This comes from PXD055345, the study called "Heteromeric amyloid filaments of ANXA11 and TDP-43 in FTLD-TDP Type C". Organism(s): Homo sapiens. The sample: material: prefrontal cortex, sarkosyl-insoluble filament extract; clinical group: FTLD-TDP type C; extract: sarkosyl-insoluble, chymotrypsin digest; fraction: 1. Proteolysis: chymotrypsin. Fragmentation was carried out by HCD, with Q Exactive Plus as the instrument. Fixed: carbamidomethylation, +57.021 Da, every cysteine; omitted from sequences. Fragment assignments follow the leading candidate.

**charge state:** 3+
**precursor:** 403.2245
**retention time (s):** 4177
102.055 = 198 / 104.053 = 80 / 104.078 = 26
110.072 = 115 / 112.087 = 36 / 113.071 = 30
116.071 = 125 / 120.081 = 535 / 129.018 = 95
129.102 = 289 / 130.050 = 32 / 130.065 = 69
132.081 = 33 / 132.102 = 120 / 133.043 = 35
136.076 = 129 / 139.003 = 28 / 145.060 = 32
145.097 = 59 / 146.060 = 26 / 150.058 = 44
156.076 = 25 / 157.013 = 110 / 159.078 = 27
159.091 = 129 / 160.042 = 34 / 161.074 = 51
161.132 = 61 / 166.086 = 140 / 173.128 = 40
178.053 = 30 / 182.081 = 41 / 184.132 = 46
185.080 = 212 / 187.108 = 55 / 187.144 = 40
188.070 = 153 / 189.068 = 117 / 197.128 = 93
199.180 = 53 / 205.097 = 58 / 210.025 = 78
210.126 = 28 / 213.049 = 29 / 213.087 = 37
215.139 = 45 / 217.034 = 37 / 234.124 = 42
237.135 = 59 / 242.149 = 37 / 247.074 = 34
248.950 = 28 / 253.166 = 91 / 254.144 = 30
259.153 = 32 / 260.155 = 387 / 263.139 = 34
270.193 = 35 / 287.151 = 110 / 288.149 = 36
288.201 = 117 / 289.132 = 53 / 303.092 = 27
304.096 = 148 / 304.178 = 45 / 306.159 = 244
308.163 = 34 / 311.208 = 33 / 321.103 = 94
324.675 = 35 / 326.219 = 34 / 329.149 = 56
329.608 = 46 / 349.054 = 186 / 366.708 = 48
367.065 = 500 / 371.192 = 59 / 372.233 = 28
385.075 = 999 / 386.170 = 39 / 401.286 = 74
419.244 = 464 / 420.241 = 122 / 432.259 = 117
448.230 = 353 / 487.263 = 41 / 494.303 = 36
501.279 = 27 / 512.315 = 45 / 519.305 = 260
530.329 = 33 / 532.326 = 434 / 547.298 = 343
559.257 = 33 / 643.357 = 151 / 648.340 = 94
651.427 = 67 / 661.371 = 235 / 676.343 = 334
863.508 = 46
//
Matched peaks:
150.06	y1+ +M
306.16	y2+ +R
419.24	y3+ +I
210.13	y3++
532.33	y4+ +I
661.37	y5+ +E
304.18	b2+ +FR
448.23	b4+ +SG
547.30	b5+ +V
676.34	b6+ +E
288.15	y2-H2O+
289.13	y2-NH3+
643.36	y5-H2O+
287.15	b2-NH3+
519.31	a5+
512.32	internal EIIR
102.06	imm. E
104.05	imm. M
112.09	imm. R-NH3
120.08	imm. F
Plausible peptides: {"FRSGVEIIRM": 0.99}
Modifications: none; Chemical formula: C53H90N16O14S; Precursor mass error: -2.2 ppm; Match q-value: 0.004; Species: Homo sapiens; Precursor neutral mass: 1206.652 Da; Residues the ladder does not order: F1-R2, S3-G4